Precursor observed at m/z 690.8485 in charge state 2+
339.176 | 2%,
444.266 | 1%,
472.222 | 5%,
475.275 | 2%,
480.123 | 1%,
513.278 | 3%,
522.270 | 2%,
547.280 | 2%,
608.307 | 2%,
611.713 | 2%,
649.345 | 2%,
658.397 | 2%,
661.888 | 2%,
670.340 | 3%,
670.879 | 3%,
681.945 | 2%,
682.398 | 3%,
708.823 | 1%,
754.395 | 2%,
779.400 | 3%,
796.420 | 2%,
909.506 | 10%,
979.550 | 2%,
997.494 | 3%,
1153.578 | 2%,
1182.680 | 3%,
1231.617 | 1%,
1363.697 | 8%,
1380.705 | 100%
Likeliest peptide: NIEDIFSSGSRR
How sure: very likely
Modifications: none
Elemental formula: C57H93N19O21
Monoisotopic mass: 1379.6793 Da
Matched intensity: 66%
Measured neutral mass: 1379.682 Da
Order taken from the database: N1-I2, E3-D4, S7-R12
Assignments: 649.345 y6; 796.420 y7; 909.506 y8; 1153.578 y10; 1380.705 precursor

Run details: Organism(s): Arabidopsis thaliana. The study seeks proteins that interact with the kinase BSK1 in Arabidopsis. Sample conditions: material: seedlings; time: 10 days; extract: anti-GFP immunoprecipitation. Proteins were subjected to digestion with trypsin. How were the spectra acquired? On timsTOF Pro, using CID.